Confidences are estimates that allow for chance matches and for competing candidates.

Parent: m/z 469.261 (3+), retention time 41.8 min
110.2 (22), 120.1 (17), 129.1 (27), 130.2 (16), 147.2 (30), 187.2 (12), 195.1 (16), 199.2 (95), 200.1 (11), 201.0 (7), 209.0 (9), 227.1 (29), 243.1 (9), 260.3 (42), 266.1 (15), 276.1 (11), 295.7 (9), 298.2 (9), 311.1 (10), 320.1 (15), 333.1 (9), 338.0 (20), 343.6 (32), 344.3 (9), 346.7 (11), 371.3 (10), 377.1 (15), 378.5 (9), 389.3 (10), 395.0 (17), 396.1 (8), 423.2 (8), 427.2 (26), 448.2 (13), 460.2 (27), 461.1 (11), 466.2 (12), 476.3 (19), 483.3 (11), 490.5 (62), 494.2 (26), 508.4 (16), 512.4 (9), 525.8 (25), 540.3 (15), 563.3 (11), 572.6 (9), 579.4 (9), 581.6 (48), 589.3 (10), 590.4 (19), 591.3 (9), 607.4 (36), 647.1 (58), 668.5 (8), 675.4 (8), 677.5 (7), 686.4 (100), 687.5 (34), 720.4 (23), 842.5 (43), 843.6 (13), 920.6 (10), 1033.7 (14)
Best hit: LLEAHGVPEAELK
P(correct): 99%
Elemental formula: C63H104N16O20; Monoisotopic mass: 1404.7613 Da; Explained intensity: 60%; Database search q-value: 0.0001; Observed mass: 1404.761 Da; Order not fixed by the main ion series: none
Peak annotations: 110.2 imm H; 129.1 y(1)-H2O; 147.2 y(1); 195.1 y(3)(2+); 199.2 a(2); 227.1 b(2); 243.1 y(2)-NH3; 260.3 y(2); 311.1 b(6)(2+); 343.6 y(6)(2+); 389.3 y(3); 427.2 b(4); 460.2 y(4); 461.1 y(4)+i; 490.5 y(9)(2+); 525.8 y(10)(2+); 589.3 y(5); 590.4 y(11)(2+); 647.1 y(12)(2+); 668.5 y(6)-H2O; 686.4 y(6); 687.5 y(6)+i; 720.4 b(7); 842.5 y(8); 843.6 y(8)+i

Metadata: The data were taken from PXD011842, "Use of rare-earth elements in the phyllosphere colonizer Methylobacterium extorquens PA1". The sample is from Methylorubrum extorquens PA1. The sample: strain: PA1; material: bacterial cells; setting: in planta (Arabidopsis thaliana phyllosphere). Proteolytic enzyme: trypsin. Setup: Orbitrap Fusion, HCD. Fragments were measured at unit resolution, so match them within 0.5 m/z.